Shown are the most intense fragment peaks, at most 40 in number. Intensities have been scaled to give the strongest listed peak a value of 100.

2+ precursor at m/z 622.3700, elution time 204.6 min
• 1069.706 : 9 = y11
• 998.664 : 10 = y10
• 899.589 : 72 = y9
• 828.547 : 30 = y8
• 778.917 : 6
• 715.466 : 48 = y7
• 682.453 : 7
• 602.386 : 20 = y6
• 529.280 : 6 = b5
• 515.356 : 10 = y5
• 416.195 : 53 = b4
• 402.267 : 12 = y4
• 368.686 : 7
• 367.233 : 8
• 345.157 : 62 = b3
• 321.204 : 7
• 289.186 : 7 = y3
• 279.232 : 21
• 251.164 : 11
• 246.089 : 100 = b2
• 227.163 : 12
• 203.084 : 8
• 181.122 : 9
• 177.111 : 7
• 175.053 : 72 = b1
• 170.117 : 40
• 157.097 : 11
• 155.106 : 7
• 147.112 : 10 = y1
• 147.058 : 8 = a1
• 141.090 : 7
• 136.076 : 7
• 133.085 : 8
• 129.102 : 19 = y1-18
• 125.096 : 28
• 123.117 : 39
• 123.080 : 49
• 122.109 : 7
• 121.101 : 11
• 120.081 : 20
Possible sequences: {"[Carbamyl]-MAVAIISILAAK": "90%"}
PTMs: carbamylation on the N-terminus
Error: -9.3 ppm
Bond coverage: 10 of 11
Taxon: Homo sapiens
Order not fixed by the main ion series: none

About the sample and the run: Sample: Homo sapiens. Sample details: run type: fraction series; strain: HEK293; material: cells; dose: 1 mg peptide; fraction: 04. Enzyme used for proteolysis: trypsin. Frag. method: HCD.